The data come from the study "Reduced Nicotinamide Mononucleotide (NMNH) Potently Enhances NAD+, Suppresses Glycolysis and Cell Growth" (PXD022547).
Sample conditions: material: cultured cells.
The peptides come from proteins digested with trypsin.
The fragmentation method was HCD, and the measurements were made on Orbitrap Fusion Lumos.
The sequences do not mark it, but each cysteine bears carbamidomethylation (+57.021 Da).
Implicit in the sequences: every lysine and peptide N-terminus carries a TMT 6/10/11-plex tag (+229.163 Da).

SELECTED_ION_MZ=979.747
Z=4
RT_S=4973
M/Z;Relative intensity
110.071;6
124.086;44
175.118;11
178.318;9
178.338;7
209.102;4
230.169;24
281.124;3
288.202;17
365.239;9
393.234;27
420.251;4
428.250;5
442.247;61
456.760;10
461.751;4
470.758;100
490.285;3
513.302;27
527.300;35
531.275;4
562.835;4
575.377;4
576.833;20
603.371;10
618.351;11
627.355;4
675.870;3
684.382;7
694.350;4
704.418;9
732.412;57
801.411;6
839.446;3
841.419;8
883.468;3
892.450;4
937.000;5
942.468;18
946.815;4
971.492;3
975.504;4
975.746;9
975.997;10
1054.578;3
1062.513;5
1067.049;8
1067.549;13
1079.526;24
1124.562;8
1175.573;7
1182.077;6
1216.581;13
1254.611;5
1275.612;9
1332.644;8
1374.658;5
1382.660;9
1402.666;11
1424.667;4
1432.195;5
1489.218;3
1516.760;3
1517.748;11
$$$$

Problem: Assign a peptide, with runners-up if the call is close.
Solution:
1. YPIEHGIITNWDDMEKIWHHTFYNELR | high

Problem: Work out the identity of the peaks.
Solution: {"732.41": "b_4", "393.23": "b_1", "230.17": "intact tag", "1079.53": "y_8", "576.83": "b_8(2+)", "942.47": "y_7", "288.20": "y_2", "1067.55": "y_14(2+) iso1", "1216.58": "y_9", "1402.67": "y_10", "175.12": "y_1", "618.35": "b_9-H2O(2+)", "603.37": "b_3", "1382.66": "y_19(2+)", "704.42": "a_4", "365.24": "a_1", "1124.56": "y_15(2+)", "1067.05": "y_14(2+)", "841.42": "y_6", "684.38": "b_10(2+)", "110.07": "imm H", "1182.08": "y_16(2+)", "937.00": "y_12(2+)", "694.35": "y_5", "575.38": "a_3", "892.45": "b_13(2+)", "627.36": "b_9(2+)", "490.29": "b_2", "675.87": "b_10-NH3(2+)"}

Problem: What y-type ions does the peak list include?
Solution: y1, y2, y5, y6, y7, y8, y9, y10, y12, y14, y15, y16 and y19.

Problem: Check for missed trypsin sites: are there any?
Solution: Yes: after K16 (1 in all).